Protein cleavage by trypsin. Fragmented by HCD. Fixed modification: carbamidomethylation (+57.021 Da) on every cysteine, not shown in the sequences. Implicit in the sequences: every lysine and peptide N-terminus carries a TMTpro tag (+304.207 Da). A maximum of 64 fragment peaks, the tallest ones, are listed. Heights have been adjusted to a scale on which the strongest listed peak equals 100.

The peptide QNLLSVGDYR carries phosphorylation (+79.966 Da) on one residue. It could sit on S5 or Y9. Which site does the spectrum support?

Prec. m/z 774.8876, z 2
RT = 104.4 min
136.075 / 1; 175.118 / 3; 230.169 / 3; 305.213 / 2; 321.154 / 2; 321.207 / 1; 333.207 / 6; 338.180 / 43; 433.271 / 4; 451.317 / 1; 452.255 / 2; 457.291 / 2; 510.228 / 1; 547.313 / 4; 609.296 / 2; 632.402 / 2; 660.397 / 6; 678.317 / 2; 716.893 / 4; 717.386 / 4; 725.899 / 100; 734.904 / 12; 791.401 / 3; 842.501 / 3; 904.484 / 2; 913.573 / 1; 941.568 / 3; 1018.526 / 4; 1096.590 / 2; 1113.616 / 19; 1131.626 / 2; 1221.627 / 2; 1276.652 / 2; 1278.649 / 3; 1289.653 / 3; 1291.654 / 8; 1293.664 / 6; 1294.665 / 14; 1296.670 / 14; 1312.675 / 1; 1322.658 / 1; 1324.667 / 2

What is seen for y2 at 338.180, y4 at 510.228 and y5 at 609.296 fits S5 and does not fit Y9. Answer: S5 (QNLLS(ph)VGDYR).

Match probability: 0.99
Assignments: 136.08 = Y immonium; 175.12 = y1; 305.21 = cleaved tag; 321.15 = y2-NH3; 338.18 = y2; 433.27 = b1; 510.23 = y4; 547.31 = b2; 609.30 = y5; 632.40 = a3; 660.40 = b3; 678.32 = y6-H3PO4; 725.90 = prec-H3PO4(2+); 791.40 = y7-H3PO4; 842.50 = b5-H3PO4; 904.48 = y8-H3PO4; 941.57 = b6-H3PO4; 1018.53 = y9-H3PO4; 1113.62 = b8-H3PO4